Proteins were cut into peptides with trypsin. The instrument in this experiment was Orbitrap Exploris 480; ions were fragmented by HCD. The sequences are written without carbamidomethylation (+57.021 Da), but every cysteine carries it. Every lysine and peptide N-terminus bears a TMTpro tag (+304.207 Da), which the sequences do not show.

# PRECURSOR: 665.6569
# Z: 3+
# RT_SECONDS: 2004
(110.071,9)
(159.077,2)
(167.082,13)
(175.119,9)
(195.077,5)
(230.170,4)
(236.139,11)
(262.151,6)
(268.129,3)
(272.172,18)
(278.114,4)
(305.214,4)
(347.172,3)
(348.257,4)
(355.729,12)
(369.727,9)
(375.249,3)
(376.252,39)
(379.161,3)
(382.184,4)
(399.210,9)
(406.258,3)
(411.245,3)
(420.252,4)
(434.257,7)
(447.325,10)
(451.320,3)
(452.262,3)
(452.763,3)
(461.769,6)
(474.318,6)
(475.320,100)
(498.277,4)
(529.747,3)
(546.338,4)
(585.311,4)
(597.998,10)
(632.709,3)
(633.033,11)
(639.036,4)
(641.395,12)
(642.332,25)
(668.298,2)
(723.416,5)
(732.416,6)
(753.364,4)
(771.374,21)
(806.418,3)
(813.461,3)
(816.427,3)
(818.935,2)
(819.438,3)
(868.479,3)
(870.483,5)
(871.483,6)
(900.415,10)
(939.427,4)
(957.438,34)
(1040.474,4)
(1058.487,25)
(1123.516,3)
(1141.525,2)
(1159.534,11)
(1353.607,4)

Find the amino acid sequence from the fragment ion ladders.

The precursor m/z of 665.6569 at charge 3+ translates to a neutral mass of 1993.949 Da.

y ladder as read from the C-terminus, with water plus a proton (19.018) as the base:
y1 175.119: +156.101 = R
y2 262.151: +87.032 = S
y3 399.210: +137.059 = H
y4 498.277: +99.067 = V
y5 585.311: +87.034 = S
y6 642.332: +57.021 = G
y7 771.374: +129.042 = E
y8 900.415: +129.041 = E
y9 957.438: +57.023 = G
y10 1058.487: +101.049 = T
y11 1159.534: +101.047 = T
From: last y ion; to: whole peptide (MH+); difference: 835.42 = an unresolved gap

b ions: N-terminus first, starting mass one proton (1.007):
b1 376.252: +375.245 = A with the terminal +304.21
b2 475.320: +99.068 = V

Joining the ladders at b 475.320 and y 1159.534: 361.11 = an unresolved gap

These steps get as far as AV[gap 361.11]TTGEEGSVHSR, leaving the gaps open.

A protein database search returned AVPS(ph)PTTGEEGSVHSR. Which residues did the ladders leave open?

361.11: PS(ph)P, 361.104 by calculation
The whole peptide comes to 1993.943 Da, against 1993.949 measured.

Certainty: firm
Fragment matches:
m/z 110.07: imm H
m/z 159.08: int TG
m/z 175.12: y1
m/z 262.15: y2
m/z 305.21: cleaved tag
m/z 348.26: a1
m/z 376.25: b1
m/z 382.18: y3-17
m/z 399.21: y3
m/z 447.33: a2
m/z 475.32: b2
m/z 498.28: y4
m/z 529.75: y10^2
m/z 585.31: y5
m/z 641.40: b4-98
m/z 642.33: y6
m/z 753.36: y7-18
m/z 771.37: y7
m/z 900.42: y8
m/z 939.43: y9-18
m/z 957.44: y9
m/z 1040.47: y10-18
m/z 1058.49: y10
m/z 1141.53: y11-18
m/z 1159.53: y11